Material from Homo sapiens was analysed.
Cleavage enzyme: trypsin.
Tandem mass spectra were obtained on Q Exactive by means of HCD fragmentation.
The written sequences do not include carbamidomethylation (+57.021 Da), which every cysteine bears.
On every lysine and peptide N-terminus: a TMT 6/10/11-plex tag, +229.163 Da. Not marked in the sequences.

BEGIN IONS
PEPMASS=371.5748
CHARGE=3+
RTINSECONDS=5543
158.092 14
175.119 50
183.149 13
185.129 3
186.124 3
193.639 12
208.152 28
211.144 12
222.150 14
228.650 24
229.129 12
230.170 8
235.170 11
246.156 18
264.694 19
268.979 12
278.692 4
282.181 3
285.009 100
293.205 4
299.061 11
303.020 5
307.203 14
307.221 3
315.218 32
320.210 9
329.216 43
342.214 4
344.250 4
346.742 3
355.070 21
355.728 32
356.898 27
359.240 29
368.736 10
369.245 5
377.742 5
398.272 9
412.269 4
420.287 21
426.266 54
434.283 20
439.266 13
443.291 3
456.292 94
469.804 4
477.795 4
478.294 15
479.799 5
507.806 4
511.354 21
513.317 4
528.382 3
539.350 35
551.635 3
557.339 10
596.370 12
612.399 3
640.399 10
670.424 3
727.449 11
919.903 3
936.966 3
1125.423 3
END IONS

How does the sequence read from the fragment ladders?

With m/z 371.5748 and charge 3+, the precursor has a neutral mass of 1111.703 Da.

From a start of water plus a proton (19.018), the y ions read from the C-terminal end:
y1 175.119: +156.101 = R
y2 246.156: +71.037 = A
y3 359.240: +113.084 = L/I
y4 456.292: +97.052 = P
y5 557.339: +101.047 = T
y6 670.424: +113.085 = L/I
y7 727.449: +57.025 = G
Gap between the last y ion and the whole peptide (MH+): 385.26 = R with the terminal +229.16

The peptide assignment is RGLTPLAR, for which the calculated mass is 1111.703 Da. The steps do not tell L from I, so the letters chosen there are not shown by the ladders.

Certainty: high, 99%
Peak identities: y1-NH3 = 158.092; y1 = 175.119; internal PL-CO = 183.149; internal LA = 185.129; b1^2 = 193.639; internal PL = 211.144; b2^2 = 222.150; y4^2 = 228.650; y2-NH3 = 229.129; tag ion = 230.170; y2 = 246.156; b3^2 = 278.692; internal PLA = 282.181; b4-H2O^2 = 320.210; b4^2 = 329.216; y3-NH3 = 342.214; y3 = 359.240; b5-H2O^2 = 368.736; b5^2 = 377.742; b2-NH3 = 426.266; b6^2 = 434.283; y4-NH3 = 439.266; b2 = 443.291; y4 = 456.292; b7^2 = 469.804; a3 = 528.382; b3-NH3 = 539.350; y5 = 557.339; b4-NH3 = 640.399; y6 = 670.424; y7 = 727.449